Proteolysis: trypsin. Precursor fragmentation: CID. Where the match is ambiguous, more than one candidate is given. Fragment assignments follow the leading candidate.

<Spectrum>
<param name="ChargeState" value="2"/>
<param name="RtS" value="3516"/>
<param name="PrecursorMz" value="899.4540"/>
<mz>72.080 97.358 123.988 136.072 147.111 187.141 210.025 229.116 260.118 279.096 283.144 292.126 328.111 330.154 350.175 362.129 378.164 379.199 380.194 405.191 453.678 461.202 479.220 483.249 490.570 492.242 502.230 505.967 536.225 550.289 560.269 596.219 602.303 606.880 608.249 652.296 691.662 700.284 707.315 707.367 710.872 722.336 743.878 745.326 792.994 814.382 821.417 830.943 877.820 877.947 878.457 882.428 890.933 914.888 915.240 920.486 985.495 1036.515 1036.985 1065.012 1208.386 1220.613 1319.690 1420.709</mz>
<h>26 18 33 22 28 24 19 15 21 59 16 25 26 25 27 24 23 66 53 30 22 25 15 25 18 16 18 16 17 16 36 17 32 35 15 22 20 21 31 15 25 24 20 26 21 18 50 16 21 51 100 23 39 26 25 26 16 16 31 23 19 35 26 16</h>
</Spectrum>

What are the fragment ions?
  72.08 V immonium
  147.11 y1
  279.10 b2
  350.18 a3
  378.16 b3
  379.20 y3
  461.20 b4-H2O
  479.22 b4
  560.27 b5-H2O
  602.30 y10-NH3 2+
  652.30 b11-NH3 2+
  707.32 b6
  707.37 y6
  710.87 y12 2+
  821.42 y7
  890.93 precursor-NH3 2+
  920.49 y8
  1220.61 y10
  1319.69 y11

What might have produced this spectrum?
YDVTVEK[+43.0058]VNTQVTMK [fairly high]